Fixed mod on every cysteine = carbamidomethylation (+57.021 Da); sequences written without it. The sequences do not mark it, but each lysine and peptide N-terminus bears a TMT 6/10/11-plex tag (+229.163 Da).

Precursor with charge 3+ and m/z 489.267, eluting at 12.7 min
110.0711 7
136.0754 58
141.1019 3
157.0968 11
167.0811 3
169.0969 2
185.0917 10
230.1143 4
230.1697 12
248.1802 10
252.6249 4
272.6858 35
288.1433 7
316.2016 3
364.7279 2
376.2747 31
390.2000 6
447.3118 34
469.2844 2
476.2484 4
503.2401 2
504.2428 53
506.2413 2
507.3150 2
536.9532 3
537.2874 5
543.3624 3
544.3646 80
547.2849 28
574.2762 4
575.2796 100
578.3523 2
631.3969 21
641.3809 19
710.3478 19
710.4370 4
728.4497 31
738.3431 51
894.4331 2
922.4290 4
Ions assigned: 376.2747 is y1 +K, 447.3118 is y2 +A, 544.3646 is y3 +P, 272.6858 is y3(2+), 631.3969 is y4 +S, 316.2016 is y4(2+), 728.4497 is y5 +P, 364.7279 is y5(2+), 390.2000 is b1 +C, 504.2428 is b2 +N, 575.2796 is b3 +A, 738.3431 is b4 +Y, 922.4290 is b6 +PS, 710.4370 is y5-18, 476.2484 is a2, 547.2849 is a3, 710.3478 is a4, 894.4331 is a6, 141.1019 is int(PA-28), 157.0968 is int(PS-28), 167.0811 is int(PS-18), 169.0969 is int(PA), 185.0917 is int(PS), 136.0754 is Imm-Y, 230.1697 is intact tag
Peptide matches:
* CNAYPSPAK (prob. 99%)
Modifications: only the fixed ones; Formula: C59[13C]8H106N14[15N]2O18S; Calculated mass: 1464.7801 Da; Cleavages seen: 8 of 8; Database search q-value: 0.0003; Source protein: lytic cellulose monooxygenase (C4-dehydrogenating) (CTHT_0022130, G0S408); Position in protein: 57-65; Taxon: Chaetomium thermophilum; Measured neutral mass: 1464.779 Da; Order taken from the database: none

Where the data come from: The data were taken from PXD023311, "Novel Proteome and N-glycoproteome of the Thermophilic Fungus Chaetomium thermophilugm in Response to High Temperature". Sample organism: Thermochaetoides thermophila. Sample conditions: strain: CGMCC 3.17990; material: mycelium; medium: CCM medium; time: 3 days growth; temperature: 30, 50 and 55 °C mixed in one TMT set; fraction: 12. The proteins underwent trypsin digestion. Fragmentation by HCD; spectra measured on Q Exactive Plus.